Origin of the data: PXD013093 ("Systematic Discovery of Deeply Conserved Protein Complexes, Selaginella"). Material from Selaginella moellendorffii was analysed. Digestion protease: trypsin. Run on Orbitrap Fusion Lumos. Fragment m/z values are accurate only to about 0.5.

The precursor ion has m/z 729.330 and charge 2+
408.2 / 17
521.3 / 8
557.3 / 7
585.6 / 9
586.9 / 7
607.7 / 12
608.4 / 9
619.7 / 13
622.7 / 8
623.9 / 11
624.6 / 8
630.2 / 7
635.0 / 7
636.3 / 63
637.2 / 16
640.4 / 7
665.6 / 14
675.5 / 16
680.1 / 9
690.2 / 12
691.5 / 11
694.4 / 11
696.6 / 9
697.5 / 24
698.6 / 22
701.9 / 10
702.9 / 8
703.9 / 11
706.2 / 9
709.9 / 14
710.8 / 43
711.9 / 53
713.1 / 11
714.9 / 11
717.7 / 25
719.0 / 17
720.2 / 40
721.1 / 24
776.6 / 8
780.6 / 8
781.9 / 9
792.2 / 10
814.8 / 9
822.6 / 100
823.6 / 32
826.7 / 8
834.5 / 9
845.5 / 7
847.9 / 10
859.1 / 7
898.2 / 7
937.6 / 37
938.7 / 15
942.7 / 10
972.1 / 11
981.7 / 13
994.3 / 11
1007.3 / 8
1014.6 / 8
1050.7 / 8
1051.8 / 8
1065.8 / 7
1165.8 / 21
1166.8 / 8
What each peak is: y7+ 822.6, b5+ 636.3, precursor-H2O++ 720.2, y8+ 937.6, y7+ 13C 823.6, y10+ 1165.8, b3+ 408.2, b5+ 13C 637.2, y8+ 13C 938.7, b8+ 981.7, b7+ 834.5, a5+ 608.4, y10+ 13C 1166.8, y5+ 624.6, b4+ 521.3
Candidate sequences:
  YEDLDPTFSNTR | 0.99
Elemental formula: C63H92N16O24; Calculated mass: 1456.6470 Da; Matched intensity: 39%; Backbone bonds with an ion: 6 of 11; Neutral mass: 1456.645 Da; Residues the ladder does not order: Y1-E2, P6-T7, S9-R12